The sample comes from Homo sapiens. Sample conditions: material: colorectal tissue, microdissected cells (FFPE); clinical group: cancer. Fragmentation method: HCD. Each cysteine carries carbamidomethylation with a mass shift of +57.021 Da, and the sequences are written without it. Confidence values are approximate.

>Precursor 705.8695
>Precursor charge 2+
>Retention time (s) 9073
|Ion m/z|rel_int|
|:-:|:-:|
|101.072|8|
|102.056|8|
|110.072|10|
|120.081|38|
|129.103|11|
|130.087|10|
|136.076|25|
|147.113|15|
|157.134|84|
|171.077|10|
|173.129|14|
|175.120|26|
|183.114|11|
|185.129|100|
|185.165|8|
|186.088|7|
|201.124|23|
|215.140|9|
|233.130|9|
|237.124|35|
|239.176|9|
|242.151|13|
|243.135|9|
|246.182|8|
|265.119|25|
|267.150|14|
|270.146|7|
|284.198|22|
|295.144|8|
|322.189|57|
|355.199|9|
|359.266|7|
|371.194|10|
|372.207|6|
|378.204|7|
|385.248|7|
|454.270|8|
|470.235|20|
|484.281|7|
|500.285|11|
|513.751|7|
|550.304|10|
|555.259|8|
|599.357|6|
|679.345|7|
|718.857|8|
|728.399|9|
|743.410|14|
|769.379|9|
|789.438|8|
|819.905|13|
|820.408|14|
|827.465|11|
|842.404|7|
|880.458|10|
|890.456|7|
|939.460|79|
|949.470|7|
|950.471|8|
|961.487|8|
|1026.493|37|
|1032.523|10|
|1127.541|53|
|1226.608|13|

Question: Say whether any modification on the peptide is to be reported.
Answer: No.

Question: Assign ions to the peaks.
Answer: 102.056 = imm(E); 120.081 = imm(F); 136.076 = imm(Y); 157.134 = a(2); 173.129 = internal VT-CO; 175.120 = y(1); 183.114 = internal VT-H2O; 185.129 = b(2); 201.124 = internal VT; 215.140 = internal EL-CO; 243.135 = internal EL; 284.198 = b(3); 322.189 = y(2); 385.248 = b(4); 454.270 = b(5)-H2O; 470.235 = y(7)++; 513.751 = y(8)++; 550.304 = y(4); 679.345 = y(5); 842.404 = y(6); 939.460 = y(7); 1026.493 = y(8); 1127.541 = y(9); 1226.608 = y(10)

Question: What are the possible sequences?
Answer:
1. ALVTSPYELDFR (confidence 99%)

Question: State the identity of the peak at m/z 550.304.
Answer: Ion y(4) is the peak at m/z 550.304: the last 4 residues (LDFR), charge 1+.

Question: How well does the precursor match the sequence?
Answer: The expected m/z is 705.8668, making the error +3.8 ppm.